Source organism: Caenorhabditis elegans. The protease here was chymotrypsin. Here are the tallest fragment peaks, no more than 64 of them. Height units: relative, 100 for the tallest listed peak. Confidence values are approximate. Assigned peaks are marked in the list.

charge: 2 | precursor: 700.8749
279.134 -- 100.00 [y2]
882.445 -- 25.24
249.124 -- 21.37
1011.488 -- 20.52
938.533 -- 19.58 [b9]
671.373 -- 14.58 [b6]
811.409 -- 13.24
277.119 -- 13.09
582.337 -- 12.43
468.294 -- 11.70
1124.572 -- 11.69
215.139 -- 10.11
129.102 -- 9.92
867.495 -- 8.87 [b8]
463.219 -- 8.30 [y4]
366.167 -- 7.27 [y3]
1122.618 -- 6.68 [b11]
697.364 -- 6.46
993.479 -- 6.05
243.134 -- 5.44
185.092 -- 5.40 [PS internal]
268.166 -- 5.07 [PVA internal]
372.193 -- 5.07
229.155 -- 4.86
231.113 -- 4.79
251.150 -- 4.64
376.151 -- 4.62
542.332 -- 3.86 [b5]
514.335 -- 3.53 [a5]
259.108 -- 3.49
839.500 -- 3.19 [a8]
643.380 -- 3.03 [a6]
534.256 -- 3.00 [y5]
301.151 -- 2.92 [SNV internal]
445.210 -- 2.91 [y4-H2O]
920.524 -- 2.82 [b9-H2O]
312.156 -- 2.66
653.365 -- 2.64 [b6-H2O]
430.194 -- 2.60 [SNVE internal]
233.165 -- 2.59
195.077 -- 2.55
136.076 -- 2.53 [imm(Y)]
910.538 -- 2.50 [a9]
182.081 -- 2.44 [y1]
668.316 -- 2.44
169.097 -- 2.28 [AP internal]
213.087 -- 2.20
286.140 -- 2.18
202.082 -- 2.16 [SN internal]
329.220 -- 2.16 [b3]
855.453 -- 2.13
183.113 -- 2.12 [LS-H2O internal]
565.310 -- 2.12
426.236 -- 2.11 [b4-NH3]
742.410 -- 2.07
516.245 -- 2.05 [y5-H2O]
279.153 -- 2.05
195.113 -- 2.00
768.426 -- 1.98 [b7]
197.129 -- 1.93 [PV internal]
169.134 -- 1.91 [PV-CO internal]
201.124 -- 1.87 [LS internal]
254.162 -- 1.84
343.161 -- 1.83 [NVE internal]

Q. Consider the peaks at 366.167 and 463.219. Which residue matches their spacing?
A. The interval measures 97.052 and matches proline (P), residue mass 97.053.

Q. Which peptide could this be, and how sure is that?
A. {"KLSNVEPVAPSPY": "confident"}